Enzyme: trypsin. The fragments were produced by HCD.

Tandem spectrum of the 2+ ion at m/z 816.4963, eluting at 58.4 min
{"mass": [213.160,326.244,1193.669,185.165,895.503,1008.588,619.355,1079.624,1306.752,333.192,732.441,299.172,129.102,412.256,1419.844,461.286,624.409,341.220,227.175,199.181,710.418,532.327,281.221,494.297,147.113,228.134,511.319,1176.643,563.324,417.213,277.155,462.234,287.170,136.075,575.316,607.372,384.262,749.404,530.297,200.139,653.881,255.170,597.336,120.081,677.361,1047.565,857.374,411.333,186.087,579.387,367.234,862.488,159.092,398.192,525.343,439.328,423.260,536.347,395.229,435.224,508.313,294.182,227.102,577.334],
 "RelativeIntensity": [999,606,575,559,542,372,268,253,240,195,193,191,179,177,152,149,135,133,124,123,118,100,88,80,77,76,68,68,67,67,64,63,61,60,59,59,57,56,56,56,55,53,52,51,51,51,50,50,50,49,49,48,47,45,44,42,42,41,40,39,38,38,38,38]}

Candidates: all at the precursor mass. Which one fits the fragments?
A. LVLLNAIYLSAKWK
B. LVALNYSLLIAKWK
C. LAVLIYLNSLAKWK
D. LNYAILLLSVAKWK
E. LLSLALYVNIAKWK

Which one? A, LVLLNAIYLSAKWK.

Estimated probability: 99%
Assigned peaks:
- 213.160: b2
- 326.244: b3
- 1193.669: y10
- 185.165: a2
- 895.503: y7
- 1008.588: y8
- 619.355: y5
- 1079.624: y9
- 1306.752: y11
- 333.192: y2
- 732.441: y6
- 299.172: int LNA
- 129.102: y1-H2O
- 412.256: int LLNA
- 1419.844: y12
- 461.286: y3
- 624.409: b6
- 341.220: int LLN
- 227.175: int LL
- 199.181: int LL-CO
- 710.418: y12 2+
- 532.327: y4
- 147.113: y1
- 228.134: int LN
- 1176.643: y10-NH3
- 277.155: int IY
- 462.234: int NAIY
- 287.170: int SAK
- 136.075: immonium Y
- 200.139: int AK
- 653.881: y11 2+
- 597.336: y10 2+
- 411.333: a4
- 186.087: int NA
- 159.092: immonium W
- 439.328: b4
- 536.347: b5-NH3
- 435.224: int YLSA